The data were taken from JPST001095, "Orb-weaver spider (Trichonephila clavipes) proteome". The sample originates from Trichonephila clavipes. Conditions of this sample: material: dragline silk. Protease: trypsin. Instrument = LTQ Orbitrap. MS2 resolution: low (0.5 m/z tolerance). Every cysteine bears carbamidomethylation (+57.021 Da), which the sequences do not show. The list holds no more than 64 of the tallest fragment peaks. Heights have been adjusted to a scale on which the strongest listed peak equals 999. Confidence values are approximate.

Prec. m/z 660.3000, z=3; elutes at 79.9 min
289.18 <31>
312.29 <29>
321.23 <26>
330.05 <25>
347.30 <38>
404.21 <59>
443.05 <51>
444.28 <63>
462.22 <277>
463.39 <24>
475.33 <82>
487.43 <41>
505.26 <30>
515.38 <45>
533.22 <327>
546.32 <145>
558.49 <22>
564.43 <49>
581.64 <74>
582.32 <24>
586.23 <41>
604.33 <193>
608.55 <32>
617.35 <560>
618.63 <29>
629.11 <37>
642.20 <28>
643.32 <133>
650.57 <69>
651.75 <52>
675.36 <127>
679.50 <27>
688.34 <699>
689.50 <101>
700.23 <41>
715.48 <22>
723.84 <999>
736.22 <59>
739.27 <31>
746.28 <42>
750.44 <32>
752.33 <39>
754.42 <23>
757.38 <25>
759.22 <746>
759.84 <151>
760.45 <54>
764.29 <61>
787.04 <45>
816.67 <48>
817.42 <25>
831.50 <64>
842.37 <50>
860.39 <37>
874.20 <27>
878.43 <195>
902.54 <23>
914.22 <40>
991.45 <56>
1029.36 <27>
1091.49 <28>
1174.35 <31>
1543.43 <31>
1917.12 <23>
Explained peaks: 723.84 is b19(2+), 759.22 is b20(2+), 688.34 is b18(2+), 617.35 is b16(2+), 533.22 is y5, 462.22 is y4, 878.43 is b11, 604.33 is y6, 546.32 is b14(2+), 643.32 is y15-18(2+), 675.36 is y7, 475.33 is b12(2+), 444.28 is y4-18, 586.23 is y6-18, 347.30 is y3, 860.39 is b11-18, 750.44 is b20-18(2+), 505.26 is b6, 1091.49 is b14, 679.50 is b18-18(2+), 463.39 is y4 M+1
Proposed peptide: GGYGGLGGGSDAAAAAAAAADS[Formyl]GR
Confidence: fairly high
Backbone bonds with an ion: 10 of 23
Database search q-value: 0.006
Neutral mass: 1977.878 Da